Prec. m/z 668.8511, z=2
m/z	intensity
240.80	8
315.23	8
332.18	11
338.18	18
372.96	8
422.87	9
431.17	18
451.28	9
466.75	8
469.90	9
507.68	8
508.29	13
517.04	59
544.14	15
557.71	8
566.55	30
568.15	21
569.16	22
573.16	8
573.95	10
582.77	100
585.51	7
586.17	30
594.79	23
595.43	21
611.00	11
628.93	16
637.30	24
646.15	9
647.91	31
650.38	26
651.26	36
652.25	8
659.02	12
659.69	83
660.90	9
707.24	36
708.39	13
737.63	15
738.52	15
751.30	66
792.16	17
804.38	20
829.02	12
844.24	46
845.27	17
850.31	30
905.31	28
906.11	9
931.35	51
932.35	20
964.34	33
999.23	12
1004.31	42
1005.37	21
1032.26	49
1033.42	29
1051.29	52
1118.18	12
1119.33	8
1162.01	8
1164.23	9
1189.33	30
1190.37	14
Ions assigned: 431.17 = y4; 544.14 = y5 +L; 707.24 = y6 +Y; 844.24 = y7 +H; 931.35 = y8 +S; 1032.26 = y9 +T; 517.04 = y9++; 594.79 = y11++ +GV; 792.16 = b7; 905.31 = b8 +L; 1004.31 = b9 +V; 1189.33 = b11 +NA; 507.68 = y9-H2O++; 585.51 = y11-H2O++; 659.02 = prec-H2O++; 708.39 = y6 iso1; 845.27 = y7 iso1; 906.11 = b8 iso1; 932.35 = y8 iso1; 1005.37 = b9 iso1; 1033.42 = y9 iso1; 1190.37 = b11 iso1
Hits:
* FGVTSHYLVNAK with an M+1 precursor, 85%
Modified residues: none
Chemical formula: C62H94N16O17
Calculated mass: 1334.6983 Da
Matched intensity: 39%
From protein: Glutamate synthase (NADH) large subunit (C8U37_10539, A0A2T5IMV9)
Residues: 943-954
Taxon: Trichococcus patagoniensis
Order not shown by the fragments: G2-V3, N10-A11

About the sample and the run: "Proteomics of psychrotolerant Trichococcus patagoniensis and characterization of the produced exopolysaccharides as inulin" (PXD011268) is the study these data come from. Species sampled: Trichococcus patagoniensis. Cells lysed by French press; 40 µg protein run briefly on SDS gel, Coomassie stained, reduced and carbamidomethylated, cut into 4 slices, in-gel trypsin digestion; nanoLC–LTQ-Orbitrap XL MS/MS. The proteins underwent trypsin digestion. Fragmentation mode: CID. The fragment scans are low resolution (about ±0.5 m/z).